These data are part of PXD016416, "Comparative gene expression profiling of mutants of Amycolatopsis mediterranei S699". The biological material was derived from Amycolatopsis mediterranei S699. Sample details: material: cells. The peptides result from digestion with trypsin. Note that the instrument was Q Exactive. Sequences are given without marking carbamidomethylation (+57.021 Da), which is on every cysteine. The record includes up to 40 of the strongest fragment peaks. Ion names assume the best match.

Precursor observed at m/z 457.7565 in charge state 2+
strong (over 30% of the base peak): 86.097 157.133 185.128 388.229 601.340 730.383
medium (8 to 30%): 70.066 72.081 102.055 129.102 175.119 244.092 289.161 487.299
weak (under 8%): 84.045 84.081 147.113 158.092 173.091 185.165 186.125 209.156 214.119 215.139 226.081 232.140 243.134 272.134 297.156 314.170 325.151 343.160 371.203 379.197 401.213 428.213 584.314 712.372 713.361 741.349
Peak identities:
175.12	y(1)
232.14	y(2)
289.16	y(3)
388.23	y(4)
487.30	y(5)
601.34	y(6)
730.38	y(7)
185.13	b(2)
314.17	b(3)
428.21	b(4)
158.09	y(1)-NH3
272.13	y(3)-NH3
371.20	y(4)-NH3
584.31	y(6)-NH3
712.37	y(7)-H2O
713.36	y(7)-NH3
157.13	a(2)
186.13	internal NV-CO
214.12	internal NV
215.14	internal IE-CO
226.08	internal EN-H2O
243.13	internal IE
244.09	internal EN
325.15	internal ENV-H2O
343.16	internal ENV
72.08	imm. V
84.05	imm. E-H2O
86.10	imm. L/I
102.06	imm. E
Best hit: AIENVVGGR (prob. 0.99)
Precursor mass error: +0.3 ppm
Bond coverage: 7 of 8
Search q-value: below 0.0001
Protein match: Beta-lactamase class B (RAM_41450, A0A9R0P5S5)
Residues: 47-55
Measured neutral mass: 913.498 Da